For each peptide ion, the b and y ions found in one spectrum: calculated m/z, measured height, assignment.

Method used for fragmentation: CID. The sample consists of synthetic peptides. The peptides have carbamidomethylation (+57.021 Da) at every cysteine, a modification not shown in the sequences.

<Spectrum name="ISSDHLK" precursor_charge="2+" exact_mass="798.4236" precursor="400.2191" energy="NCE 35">
<mzs>147.113 201.123 260.197 288.155 300.161 327.166 343.677 403.182 512.283 540.241 599.315 653.325 686.347</mzs>
<intensities>3.2 27.1 5.1 0.1 4.0 0.4 14.1 0.1 4.8 5.5 100.0 7.9 86.6</intensities>
<assignment>"y_1+" "b_2+" "y_2+" "b_3+" "y_5++" "b_6++" "y_6++" "b_4+" "y_4+" "b_5+" "y_5+" "b_6+" "y_6+"</assignment>
</Spectrum>

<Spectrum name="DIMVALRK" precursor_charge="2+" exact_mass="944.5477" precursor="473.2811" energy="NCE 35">
<mzs>147.113 229.118 244.171 303.214 360.159 400.228 416.298 459.227 487.335 530.264 586.404 643.348 717.444 799.449 830.528</mzs>
<intensities>2.7 39.6 0.7 7.8 33.0 1.5 70.7 12.2 100.0 6.0 94.3 1.3 85.1 16.1 0.1</intensities>
<assignment>"y_1+" "b_2+" "y_4++" "y_2+" "b_3+" "b_7++" "y_3+" "b_4+" "y_4+" "b_5+" "y_5+" "b_6+" "y_6+" "b_7+" "y_7+"</assignment>
</Spectrum>

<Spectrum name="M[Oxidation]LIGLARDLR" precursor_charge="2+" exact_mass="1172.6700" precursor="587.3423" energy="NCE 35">
<mzs>175.119 261.127 288.203 372.230 374.211 386.231 400.741 403.230 431.232 443.744 457.283 500.286 513.825 544.316 559.331 615.353 630.368 743.452 771.455 800.474 886.482 913.558 999.566</mzs>
<intensities>2.3 0.3 90.5 0.1 0.7 0.2 0.2 0.6 0.4 0.1 0.3 0.1 0.3 0.1 0.5 0.2 0.2 0.1 0.6 0.5 100.0 0.1 1.8</intensities>
<assignment>"y_1+" "b_2+" "y_2+" "y_6++" "b_3+" "b_7++" "y_7++" "y_3+" "b_4+" "b_8++" "y_8++" "b_9++" "y_9++" "b_5+" "y_4+" "b_6+" "y_5+" "y_6+" "b_7+" "y_7+" "b_8+" "y_8+" "b_9+"</assignment>
</Spectrum>

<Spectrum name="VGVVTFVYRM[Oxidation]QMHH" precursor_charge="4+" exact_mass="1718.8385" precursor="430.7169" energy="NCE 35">
<mzs>142.064 147.071 156.077 157.097 256.166 276.621 293.136 340.150 350.139 355.234 373.173 422.195 424.176 455.878 456.282 488.901 509.721 522.264 552.235 559.255 584.813 603.350 632.789 648.842 683.313 699.270 702.419 714.362 732.847 782.382 865.482 1021.583</mzs>
<intensities>0.3 0.2 7.3 5.1 6.4 1.2 10.3 11.4 5.3 7.7 43.3 34.1 2.9 16.0 16.0 15.5 100.0 46.9 3.6 76.0 1.1 28.2 37.0 0.5 27.2 0.4 2.4 0.6 15.2 0.2 0.2 0.1</intensities>
<assignment>"y_3+++" "y_2++" "y_1+" "b_2+" "b_3+" "y_4++" "y_2+" "y_7+++" "y_5++" "b_4+" "y_8+++" "y_9+++" "y_3+" "y_10+++" "b_5+" "y_11+++" "y_7++" "b_13+++" "y_4+" "y_8++" "b_10++" "b_6+" "y_9++" "b_11++" "y_10++" "y_5+" "b_7+" "b_12++" "y_11++" "y_12++" "b_8+" "b_9+"</assignment>
</Spectrum>

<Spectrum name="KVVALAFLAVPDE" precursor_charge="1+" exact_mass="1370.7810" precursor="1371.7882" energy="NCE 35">
<mzs>398.276 459.209 511.360 530.246 582.397 643.330 729.466 790.398 842.550 861.435 913.587 1012.655 1045.556 1109.708 1144.625 1224.735 1243.693</mzs>
<intensities>0.1 0.1 0.9 0.1 1.3 0.1 3.0 0.1 6.8 0.1 15.6 100.0 0.1 0.8 0.1 2.4 0.1</intensities>
<assignment>"b_4+" "y_4+" "b_5+" "y_5+" "b_6+" "y_6+" "b_7+" "y_7+" "b_8+" "y_8+" "b_9+" "b_10+" "y_10+" "b_11+" "y_11+" "b_12+" "y_12+"</assignment>
</Spectrum>

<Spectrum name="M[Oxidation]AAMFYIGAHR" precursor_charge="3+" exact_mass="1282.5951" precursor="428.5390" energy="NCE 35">
<mzs>156.593 175.119 192.111 219.080 220.622 277.164 290.117 312.178 358.696 383.215 421.157 440.236 497.750 533.269 553.320 555.249 568.226 568.787 716.384 731.289 844.373 863.452 972.432</mzs>
<intensities>1.6 8.2 4.5 17.3 13.7 18.8 5.3 11.5 32.8 43.2 9.3 92.8 38.1 100.0 21.9 1.6 25.0 33.3 1.8 52.9 1.3 0.5 0.4</intensities>
<assignment>"y_2++" "y_1+" "y_3++" "b_2+" "y_4++" "y_5++" "b_3+" "y_2+" "y_6++" "y_3+" "b_4+" "y_4+" "y_8++" "y_9++" "y_5+" "b_10++" "b_5+" "y_10++" "y_6+" "b_6+" "b_7+" "y_7+" "b_9+"</assignment>
</Spectrum>

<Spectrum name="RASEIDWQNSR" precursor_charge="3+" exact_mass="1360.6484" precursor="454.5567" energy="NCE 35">
<mzs>158.092 175.119 188.601 222.614 228.146 252.630 262.151 279.156 315.178 345.670 376.194 403.183 429.709 444.220 459.725 493.738 504.252 524.246 550.760 557.304 567.762 594.276 672.331 690.332 805.359 858.410 918.443 986.469 1047.485</mzs>
<intensities>0.4 3.1 0.6 0.6 1.6 9.9 12.0 7.5 5.5 71.5 100.0 27.1 70.2 41.4 0.2 32.2 73.9 0.5 8.5 39.9 1.0 4.4 70.3 20.7 10.2 7.1 0.1 0.4 0.1</intensities>
<assignment>"b_3++" "y_1+" "y_3++" "b_4++" "b_2+" "y_4++" "y_2+" "b_5++" "b_3+" "y_5++" "y_3+" "y_6++" "b_7++" "b_4+" "y_7++" "b_8++" "y_4+" "y_8++" "b_9++" "b_5+" "y_9++" "b_10++" "b_6+" "y_5+" "y_6+" "b_7+" "y_7+" "b_8+" "y_8+"</assignment>
</Spectrum>

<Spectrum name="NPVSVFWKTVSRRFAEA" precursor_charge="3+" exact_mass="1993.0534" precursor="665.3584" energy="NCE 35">
<mzs>212.103 219.098 290.135 297.156 311.171 375.206 398.203 418.722 437.203 468.257 497.272 518.780 530.285 582.828 593.304 623.335 675.867 701.385 749.402 749.405 779.436 798.936 830.420 836.437 842.452 852.970 891.986 935.506 940.513 953.010 958.515 1036.553 1059.562 1158.631 1164.648 1245.663</mzs>
<intensities>1.0 0.2 0.1 0.1 3.5 0.2 0.6 0.4 0.2 0.7 0.2 3.3 0.5 3.3 0.4 0.4 6.2 0.3 22.3 22.3 0.4 17.9 0.4 0.3 100.0 0.2 27.3 0.3 6.1 0.3 0.4 0.1 0.2 0.1 0.1 0.1</intensities>
<assignment>"b_2+" "y_2+" "y_3+" "y_5++" "b_3+" "y_6++" "b_4+" "y_7++" "y_4+" "y_8++" "b_5+" "y_9++" "b_9++" "y_10++" "y_5+" "b_11++" "y_11++" "b_12++" "y_12++" "y_6+" "b_13++" "y_13++" "b_7+" "y_7+" "y_14++" "b_14++" "y_15++" "y_8+" "y_16++" "b_16++" "b_8+" "y_9+" "b_9+" "b_10+" "y_10+" "b_11+"</assignment>
</Spectrum>